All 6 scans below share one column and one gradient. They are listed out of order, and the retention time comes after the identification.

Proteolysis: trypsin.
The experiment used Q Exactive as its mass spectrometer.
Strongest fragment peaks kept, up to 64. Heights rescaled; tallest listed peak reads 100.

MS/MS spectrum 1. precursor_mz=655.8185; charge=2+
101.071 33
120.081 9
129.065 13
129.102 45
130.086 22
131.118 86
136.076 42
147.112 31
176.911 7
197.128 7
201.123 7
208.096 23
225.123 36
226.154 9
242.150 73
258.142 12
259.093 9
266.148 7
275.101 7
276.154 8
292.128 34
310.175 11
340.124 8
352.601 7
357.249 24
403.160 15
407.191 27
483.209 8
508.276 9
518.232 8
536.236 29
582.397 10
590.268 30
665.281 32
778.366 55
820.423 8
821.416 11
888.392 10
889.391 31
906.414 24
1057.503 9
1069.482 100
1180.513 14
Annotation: 1069.482 y8, 242.150 b2, 778.366 y6, 129.102 y1-18, 136.076 imm(Y), 225.123 b2-17, 292.128 int(QY), 101.071 imm(Q), 665.281 y5, 889.391 y7-17, 147.112 y1, 590.268 y9-18(2+), 536.236 y4, 407.191 y3, 906.414 y7, 130.086 y1-17, 1180.513 y9-17, 258.142 y2-18, 259.093 int(EE), 276.154 y2, 518.232 y4-18
Sequence: IQYQLEEMEK
Probability: 99%
Competing matches: none
Recorded at 86.0 min

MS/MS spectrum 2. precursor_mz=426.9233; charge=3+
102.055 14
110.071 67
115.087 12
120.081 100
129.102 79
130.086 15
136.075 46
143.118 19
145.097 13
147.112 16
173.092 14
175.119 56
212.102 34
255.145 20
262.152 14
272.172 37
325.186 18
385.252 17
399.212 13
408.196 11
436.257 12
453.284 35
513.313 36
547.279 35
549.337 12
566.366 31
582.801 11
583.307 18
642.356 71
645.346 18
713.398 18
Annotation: 642.356 y5, 175.119 y1, 272.172 y2, 513.313 y4, 453.284 b4, 566.366 b5, 255.145 y2-17, 325.186 int(LPN), 713.398 y6, 385.252 y3, 102.055 imm(E), 436.257 b4-17, 549.337 b5-17
Sequence: KLPNIAEQLPR
Probability: 99%
Competing matches: none
Recorded at 92.4 min

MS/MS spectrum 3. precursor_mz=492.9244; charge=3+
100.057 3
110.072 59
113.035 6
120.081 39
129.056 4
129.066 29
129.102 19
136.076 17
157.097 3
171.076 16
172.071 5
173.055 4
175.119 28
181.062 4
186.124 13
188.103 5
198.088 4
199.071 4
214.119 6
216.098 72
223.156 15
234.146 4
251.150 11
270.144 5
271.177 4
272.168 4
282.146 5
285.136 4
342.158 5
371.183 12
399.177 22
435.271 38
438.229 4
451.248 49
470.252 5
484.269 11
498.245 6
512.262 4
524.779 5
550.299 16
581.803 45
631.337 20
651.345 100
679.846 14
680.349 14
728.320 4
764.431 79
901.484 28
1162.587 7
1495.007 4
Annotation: 651.345 y5, 764.431 y6, 216.098 b2, 110.072 imm(H), 451.248 y7(2+), 581.803 y10(2+), 120.081 imm(F), 435.271 y3, 175.119 y1, 901.484 y7, 399.177 int(GGFH), 631.337 y11(2+), 129.102 int(VG-28), 550.299 y4, 223.156 int(HI-28), 680.349 y12-17(2+) M+1, 679.846 y12-17(2+), 186.124 int(NV-28), 251.150 int(HI), 214.119 int(NV), 342.158 int(GFH), 524.779 y8(2+), 188.103 a2, 199.071 b2-17, 285.136 int(FH), 198.088 b2-18, 271.177 y2-17, 157.097 int(VG)
Sequence: TNVGGFHITDFLR
Probability: 99%
Competing matches: none
Recorded at 148.8 min

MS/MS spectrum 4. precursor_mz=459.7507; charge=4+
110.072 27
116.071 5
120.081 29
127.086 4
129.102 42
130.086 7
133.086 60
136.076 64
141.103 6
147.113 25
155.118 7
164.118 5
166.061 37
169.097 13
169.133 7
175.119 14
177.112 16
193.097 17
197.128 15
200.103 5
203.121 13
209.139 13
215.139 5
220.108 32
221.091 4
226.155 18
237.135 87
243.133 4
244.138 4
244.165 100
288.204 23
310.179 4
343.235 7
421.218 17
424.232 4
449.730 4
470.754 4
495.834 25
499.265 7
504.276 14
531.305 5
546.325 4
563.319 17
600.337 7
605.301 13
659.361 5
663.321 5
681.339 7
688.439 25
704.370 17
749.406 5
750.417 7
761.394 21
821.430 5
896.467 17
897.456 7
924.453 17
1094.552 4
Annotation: 244.165 y2, 237.135 b2, 136.076 imm(Y), 129.102 y1-18, 110.072 imm(H), 147.113 y1, 226.155 y2-18, 421.218 b8(2+), 563.319 y5, 704.370 b7, 605.301 int(PALADH), 209.139 a2, 343.235 y3, 130.086 y1-17, 499.265 b10(2+), 470.754 b9(2+)
Sequence: VHPALADHVGYLGYVPK
Probability: 99%
Competing matches: none
Recorded at 104.1 min

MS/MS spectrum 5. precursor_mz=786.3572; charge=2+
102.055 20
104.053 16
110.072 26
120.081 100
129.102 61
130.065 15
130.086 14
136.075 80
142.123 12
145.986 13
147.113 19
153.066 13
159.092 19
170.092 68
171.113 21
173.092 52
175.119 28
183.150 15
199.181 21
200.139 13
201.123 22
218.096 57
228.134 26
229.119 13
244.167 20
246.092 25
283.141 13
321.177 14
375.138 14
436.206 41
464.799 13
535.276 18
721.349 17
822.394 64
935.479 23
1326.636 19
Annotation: 120.081 imm(F), 822.394 y7, 129.102 y1-18, 218.096 a2, 436.206 y4, 246.092 b2, 935.479 y8, 102.055 imm(E), 159.092 imm(W), 1326.636 y11, 147.113 y1, 535.276 y5, 721.349 y6, 104.053 imm(M), 130.086 y1-17, 375.138 b3, 321.177 y3
Sequence: NMEDFITWVDSSK
Probability: 99%
Competing matches: none
Recorded at 178.4 min

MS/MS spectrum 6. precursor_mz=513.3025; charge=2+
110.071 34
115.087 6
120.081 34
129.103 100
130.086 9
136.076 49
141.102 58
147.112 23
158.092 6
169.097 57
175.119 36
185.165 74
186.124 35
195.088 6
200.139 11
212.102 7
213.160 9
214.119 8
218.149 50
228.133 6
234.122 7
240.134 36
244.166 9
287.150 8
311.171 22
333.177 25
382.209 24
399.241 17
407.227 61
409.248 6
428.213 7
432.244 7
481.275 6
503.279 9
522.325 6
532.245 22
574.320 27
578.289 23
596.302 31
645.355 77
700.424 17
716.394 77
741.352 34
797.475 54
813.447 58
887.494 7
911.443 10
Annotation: 129.103 y1-18, 645.355 y7, 716.394 y8, 185.165 a2, 407.227 y9(2+), 813.447 y9, 218.149 y2, 240.134 int(PAA), 574.320 y6, 333.177 y3, 382.209 int(PAAAA), 147.112 y1, 311.171 int(PAAA), 200.139 y2-18, 503.279 y5, 213.160 b2, 130.086 y1-17, 214.119 int(AAA), 432.244 y4, 481.275 int(PAAAAV)
Sequence: LVPAAAAVDAK
Probability: 99%
Competing matches: none
Recorded at 53.2 min